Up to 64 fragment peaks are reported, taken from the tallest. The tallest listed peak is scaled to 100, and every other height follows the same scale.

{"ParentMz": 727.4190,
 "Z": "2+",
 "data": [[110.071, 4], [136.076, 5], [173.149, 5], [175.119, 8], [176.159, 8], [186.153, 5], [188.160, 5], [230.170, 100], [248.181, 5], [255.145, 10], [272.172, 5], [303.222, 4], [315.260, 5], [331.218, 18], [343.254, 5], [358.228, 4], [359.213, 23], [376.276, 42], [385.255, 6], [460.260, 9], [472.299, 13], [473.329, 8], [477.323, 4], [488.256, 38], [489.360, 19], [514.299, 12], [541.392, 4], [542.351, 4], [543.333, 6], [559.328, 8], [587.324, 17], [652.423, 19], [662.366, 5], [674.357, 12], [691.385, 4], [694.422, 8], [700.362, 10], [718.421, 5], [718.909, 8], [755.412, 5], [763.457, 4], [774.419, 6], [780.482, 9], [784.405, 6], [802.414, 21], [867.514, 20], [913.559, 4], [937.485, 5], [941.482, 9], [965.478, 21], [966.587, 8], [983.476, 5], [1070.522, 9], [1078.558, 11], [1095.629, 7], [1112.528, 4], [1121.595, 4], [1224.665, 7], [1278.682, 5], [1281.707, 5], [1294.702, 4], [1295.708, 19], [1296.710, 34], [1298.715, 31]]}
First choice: [TMT6plex]-EEVSQYLK[TMT6plex] [0.99]
Theoretical neutral mass: 1452.8230 Da
Precursor error: +0.3 ppm
Intensity explained: 59%
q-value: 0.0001
From protein: peptidyl-tRNA hydrolase (Ptrhd1, D3ZBG6)
Protein positions: 127-134
Order not fixed by the main ion series: none
Assigned peaks:
whole tag 230.170
y1 376.276
b2 488.256
b1 359.213
b5 802.414
b6 965.478
y5 867.514
y3 652.423
y2 489.360
a1 331.218
b3 587.324
b4 674.357
b7 1078.558
a2 460.260
y4 780.482
y6 966.587
a3 559.328
prec-NH3++ 718.909
y7 1095.629
b5-H2O 784.405
a5 774.419
immonium Y 136.076
a6 937.485
y4-NH3 763.457

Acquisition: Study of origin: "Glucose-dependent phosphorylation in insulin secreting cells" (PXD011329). Sample source (organism): Rattus norvegicus. The sample: strain: INS-1E; material: cell lysate; medium: Krebs-Ringer bicarbonate HEPES buffer; multiplexed conditions: high glucose 16.7 mM and low glucose 2.5 mM at 5, 30 and 60 min. The digesting enzyme was trypsin. Acquired on LTQ Orbitrap Elite.